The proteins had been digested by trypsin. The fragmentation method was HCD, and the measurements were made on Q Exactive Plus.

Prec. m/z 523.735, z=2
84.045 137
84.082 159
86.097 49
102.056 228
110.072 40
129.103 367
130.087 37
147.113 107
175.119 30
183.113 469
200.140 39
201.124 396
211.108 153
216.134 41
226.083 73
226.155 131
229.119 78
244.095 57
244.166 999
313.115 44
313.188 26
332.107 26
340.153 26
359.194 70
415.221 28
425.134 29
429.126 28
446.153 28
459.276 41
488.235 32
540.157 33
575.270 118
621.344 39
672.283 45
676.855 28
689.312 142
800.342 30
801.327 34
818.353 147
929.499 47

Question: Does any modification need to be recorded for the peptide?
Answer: None.

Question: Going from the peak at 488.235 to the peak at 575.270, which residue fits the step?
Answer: The residue mass of serine (S) is 87.032, which matches the gap of 87.035.

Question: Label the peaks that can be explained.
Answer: 147.113 is y_1; 244.166 is y_2; 359.194 is y_3; 488.235 is y_4; 575.270 is y_5; 689.312 is y_6; 818.353 is y_7; 229.119 is b_2; 129.103 is y_1-H2O; 130.087 is y_1-NH3; 226.155 is y_2-H2O; 672.283 is y_6-NH3; 800.342 is y_7-H2O; 801.327 is y_7-NH3; 211.108 is b_2-H2O; 340.153 is b_3-H2O; 102.056 is a_1; 201.124 is a_2; 226.083 is internal-EN-H2O; 244.095 is internal-EN; 332.107 is internal-SED; 446.153 is internal-NSED; 84.045 is imm. E-H2O; 84.082 is imm. K-NH3

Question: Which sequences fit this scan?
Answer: EVENSEDPK
Match confidence: 99%

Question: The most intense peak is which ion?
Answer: The annotation at m/z 244.166 is y_2, which stands for the last 2 residues (PK), charge 1+.

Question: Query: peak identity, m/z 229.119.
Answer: At m/z 229.119 the ion is b_2, which denotes the first 2 residues (EV), charge 1+.